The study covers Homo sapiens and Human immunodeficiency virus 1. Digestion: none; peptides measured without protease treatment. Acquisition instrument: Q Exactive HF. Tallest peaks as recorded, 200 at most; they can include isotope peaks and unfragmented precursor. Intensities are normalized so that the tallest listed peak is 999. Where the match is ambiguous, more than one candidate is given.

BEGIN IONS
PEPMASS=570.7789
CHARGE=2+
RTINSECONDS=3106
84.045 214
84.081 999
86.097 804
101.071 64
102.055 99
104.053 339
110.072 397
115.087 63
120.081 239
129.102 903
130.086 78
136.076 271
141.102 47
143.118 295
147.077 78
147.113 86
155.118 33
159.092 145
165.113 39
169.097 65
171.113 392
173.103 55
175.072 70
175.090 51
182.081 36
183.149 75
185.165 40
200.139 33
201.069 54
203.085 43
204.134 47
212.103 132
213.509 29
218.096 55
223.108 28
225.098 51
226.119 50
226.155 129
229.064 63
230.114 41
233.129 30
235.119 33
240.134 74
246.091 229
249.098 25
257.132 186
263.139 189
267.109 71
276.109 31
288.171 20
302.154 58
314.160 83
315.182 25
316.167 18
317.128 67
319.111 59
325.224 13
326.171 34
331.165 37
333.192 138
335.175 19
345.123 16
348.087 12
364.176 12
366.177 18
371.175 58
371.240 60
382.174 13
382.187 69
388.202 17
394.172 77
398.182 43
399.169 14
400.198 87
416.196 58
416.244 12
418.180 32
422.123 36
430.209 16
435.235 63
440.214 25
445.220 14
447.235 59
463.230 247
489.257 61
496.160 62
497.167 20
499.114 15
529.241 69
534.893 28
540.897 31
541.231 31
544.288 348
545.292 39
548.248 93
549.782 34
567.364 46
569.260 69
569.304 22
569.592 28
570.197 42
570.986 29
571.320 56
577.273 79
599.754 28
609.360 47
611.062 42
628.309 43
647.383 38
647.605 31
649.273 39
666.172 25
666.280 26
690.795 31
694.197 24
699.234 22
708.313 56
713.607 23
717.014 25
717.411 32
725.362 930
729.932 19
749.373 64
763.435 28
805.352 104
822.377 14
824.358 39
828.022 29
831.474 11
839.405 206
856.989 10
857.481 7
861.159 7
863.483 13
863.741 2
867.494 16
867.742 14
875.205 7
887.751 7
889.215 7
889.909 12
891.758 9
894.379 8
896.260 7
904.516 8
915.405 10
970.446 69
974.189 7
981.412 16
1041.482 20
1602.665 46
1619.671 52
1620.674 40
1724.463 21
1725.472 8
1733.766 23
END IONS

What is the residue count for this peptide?
10 amino acid residues.

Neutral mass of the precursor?
Multiplying (m/z − 1.00728) by 2 gives a neutral mass of 1139.543 Da.

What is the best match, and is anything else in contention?
VAMNPVEHPF
P(correct): 99%
Competing matches: none

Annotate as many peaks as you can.
263.139 y2 +PF, 400.198 y3 +H, 529.241 y4 +E, 628.309 y5 +V, 725.362 y6 +P, 839.405 y7 +N, 970.446 y8 +M, 1041.482 y9 +A, 171.113 b2 +VA, 302.154 b3 +M, 416.196 b4 +N, 382.187 y3-H2O, 822.377 y7-NH3, 398.182 b4-H2O, 399.169 b4-NH3, 143.118 a2, 388.202 a4, 317.128 AMN internal, 326.171 PVE internal, 366.177 VEH internal, 440.214 NPVE internal, 463.230 PVEH internal, 84.045 E-H2O immonium, 102.055 E immonium, 104.053 M immonium, 110.072 H immonium, 120.081 F immonium

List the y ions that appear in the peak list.
y2, y3, y4, y5, y6, y7, y8 and y9.

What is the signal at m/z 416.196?
m/z 416.196, ion b4, the first 4 residues (VAMN), charge 1+.

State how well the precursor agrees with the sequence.
Calculated m/z 570.7790 implies an error of -0.1 ppm.